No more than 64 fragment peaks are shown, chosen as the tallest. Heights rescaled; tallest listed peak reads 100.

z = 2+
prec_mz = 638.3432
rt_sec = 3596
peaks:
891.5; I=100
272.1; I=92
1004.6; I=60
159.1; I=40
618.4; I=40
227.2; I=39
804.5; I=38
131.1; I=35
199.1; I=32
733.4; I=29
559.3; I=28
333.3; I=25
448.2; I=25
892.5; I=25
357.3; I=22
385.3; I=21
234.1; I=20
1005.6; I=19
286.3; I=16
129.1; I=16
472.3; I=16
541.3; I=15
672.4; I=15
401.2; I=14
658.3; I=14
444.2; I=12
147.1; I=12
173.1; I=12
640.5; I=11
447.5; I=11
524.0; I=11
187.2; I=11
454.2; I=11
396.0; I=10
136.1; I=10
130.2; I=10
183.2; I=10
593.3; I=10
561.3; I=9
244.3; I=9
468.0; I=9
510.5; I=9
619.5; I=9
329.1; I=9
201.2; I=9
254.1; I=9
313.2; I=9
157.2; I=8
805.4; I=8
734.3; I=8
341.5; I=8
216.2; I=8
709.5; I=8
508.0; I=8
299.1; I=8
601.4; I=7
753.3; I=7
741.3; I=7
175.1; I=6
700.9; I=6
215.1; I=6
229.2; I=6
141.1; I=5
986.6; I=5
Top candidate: SAILSADGLDVSK
Certainty: secure
Competing matches: none found
Modified residues: none; Share of listed intensity explained: 68%; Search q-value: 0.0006; Order not fixed by the main ion series: S1-A2
Peak annotations: 129.1 -> y1-H2O; 131.1 -> a2; 141.1 -> b2-H2O; 147.1 -> y1; 159.1 -> b2; 216.2 -> y2-H2O; 234.1 -> y2; 244.3 -> a3; 254.1 -> b3-H2O; 272.1 -> b3; 333.3 -> y3; 357.3 -> a4; 385.3 -> b4; 444.2 -> a5; 448.2 -> y4; 454.2 -> b5-H2O; 472.3 -> b5; 559.3 -> y11^2; 561.3 -> y5; 601.4 -> y6-NH3; 618.4 -> y6; 619.5 -> y6 isotope; 658.3 -> b7; 733.4 -> y7; 734.3 -> y7 isotope; 804.5 -> y8; 805.4 -> y8 isotope; 891.5 -> y9; 892.5 -> y9 isotope; 986.6 -> y10-H2O; 1004.6 -> y10; 1005.6 -> y10 isotope

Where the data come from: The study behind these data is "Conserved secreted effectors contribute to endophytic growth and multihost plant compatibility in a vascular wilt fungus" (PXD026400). Biological source: Fusarium oxysporum f. sp. lycopersici 4287. The sample: strain: 4287; extract: secreted proteins, 3 kDa cutoff concentrate, in-gel trypsin digest. Cleavage enzyme: trypsin. The peptides were measured on LTQ Orbitrap Elite. The fragment scans are low resolution (about ±0.5 m/z).